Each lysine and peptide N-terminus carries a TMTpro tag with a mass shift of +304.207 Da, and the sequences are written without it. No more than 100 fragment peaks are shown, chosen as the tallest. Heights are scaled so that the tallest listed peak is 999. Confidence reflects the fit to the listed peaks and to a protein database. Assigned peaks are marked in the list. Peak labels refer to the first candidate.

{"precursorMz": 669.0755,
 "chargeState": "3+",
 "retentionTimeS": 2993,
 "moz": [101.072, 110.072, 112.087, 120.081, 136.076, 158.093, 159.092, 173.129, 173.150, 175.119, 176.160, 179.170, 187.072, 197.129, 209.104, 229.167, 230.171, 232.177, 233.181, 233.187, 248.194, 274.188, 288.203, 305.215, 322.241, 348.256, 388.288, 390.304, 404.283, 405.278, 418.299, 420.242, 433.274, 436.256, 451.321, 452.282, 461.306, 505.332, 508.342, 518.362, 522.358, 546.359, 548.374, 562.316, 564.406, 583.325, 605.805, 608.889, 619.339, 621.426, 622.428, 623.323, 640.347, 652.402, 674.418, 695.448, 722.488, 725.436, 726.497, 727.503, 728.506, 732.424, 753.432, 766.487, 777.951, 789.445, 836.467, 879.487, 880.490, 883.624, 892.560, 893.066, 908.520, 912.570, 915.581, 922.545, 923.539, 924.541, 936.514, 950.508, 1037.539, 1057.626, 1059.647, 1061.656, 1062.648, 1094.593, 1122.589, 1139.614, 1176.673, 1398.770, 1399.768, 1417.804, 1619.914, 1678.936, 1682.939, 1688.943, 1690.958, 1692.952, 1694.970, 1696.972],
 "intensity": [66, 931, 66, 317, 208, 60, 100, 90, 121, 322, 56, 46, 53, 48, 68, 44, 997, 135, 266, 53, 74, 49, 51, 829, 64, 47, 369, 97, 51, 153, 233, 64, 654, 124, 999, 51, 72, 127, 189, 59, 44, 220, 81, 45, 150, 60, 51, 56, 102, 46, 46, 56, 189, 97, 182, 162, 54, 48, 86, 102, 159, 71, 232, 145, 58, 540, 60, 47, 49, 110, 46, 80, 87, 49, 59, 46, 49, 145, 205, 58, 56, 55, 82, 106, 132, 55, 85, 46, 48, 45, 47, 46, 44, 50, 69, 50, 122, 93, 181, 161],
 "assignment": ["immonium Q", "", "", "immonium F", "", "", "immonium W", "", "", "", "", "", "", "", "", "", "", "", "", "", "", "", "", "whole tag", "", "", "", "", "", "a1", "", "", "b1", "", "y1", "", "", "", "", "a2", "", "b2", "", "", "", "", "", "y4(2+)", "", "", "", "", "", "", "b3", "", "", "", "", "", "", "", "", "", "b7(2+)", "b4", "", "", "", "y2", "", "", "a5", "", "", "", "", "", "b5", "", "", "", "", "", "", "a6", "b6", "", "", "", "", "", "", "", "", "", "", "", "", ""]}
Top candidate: QLQDFWKK
Probability: 99%
Molecular formula: C76[13C]21H152N16[15N]6O22
Mass error: +3.4 ppm
Taxon: Mus musculus
Measured neutral mass: 2004.205 Da
Residues the ladder does not order: none

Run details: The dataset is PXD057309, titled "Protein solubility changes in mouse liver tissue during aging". In terms of species, the sample is from Mus musculus. The study examines how protein solubility changes in mouse liver with age, profiling soluble and insoluble (insolubilome) protein fractions. Liver tissue fractions from mice of different ages were TMT 18-plex labelled, pooled and fractionated, so each run holds all conditions. Liver fractions run on short gels, in-gel trypsin digestion, TMT 18-plex labelling, pooled, basic pH reverse-phase offline fractionation, nano C18 acidic LC-MS/MS (90 min) in data-dependent HCD mode. Recorded for this sample: run type: fraction series; material: liver; fraction: 15. Proteolytic enzyme: trypsin. Data were collected with HCD fragmentation on Orbitrap Exploris 480.